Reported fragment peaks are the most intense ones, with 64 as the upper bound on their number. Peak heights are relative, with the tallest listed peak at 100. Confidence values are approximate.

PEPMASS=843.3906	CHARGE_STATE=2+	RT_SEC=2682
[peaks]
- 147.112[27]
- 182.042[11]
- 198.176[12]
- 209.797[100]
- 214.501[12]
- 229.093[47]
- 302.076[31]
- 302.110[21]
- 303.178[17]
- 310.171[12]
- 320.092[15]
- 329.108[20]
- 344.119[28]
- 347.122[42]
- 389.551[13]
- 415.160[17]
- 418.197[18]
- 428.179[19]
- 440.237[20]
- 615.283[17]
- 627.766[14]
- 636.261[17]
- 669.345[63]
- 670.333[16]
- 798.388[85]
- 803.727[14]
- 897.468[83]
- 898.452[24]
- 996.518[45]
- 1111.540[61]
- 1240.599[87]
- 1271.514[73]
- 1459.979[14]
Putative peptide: GSDSVEDVVETQHQR
Probability correct: 0.99
Elemental formula: C67H108N22O29 | Calculated monoisotopic mass: 1684.7653 Da | Matched intensity: 51% | Backbone bonds with an ion: 9 of 14 | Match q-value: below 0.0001 | Neutral mass: 1684.767 Da | Order not fixed by the main ion series: G1-S4, T11-Q12, Q14-R15
Peak assignments: 303.178 = y(2), 329.108 = b(4)-H2O, 347.122 = b(4), 428.179 = b(5)-H2O, 440.237 = y(3), 669.345 = y(5), 670.333 = y(11)++, 798.388 = y(6), 897.468 = y(7), 996.518 = y(8), 1111.540 = y(9), 1240.599 = y(10)

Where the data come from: Species of origin: Arabidopsis thaliana. Conditions of this sample: strain: Columbia-0; genotype: wild type. Peptides were generated by digestion with trypsin. Mass spectrometer Q Exactive HF, fragmentation HCD.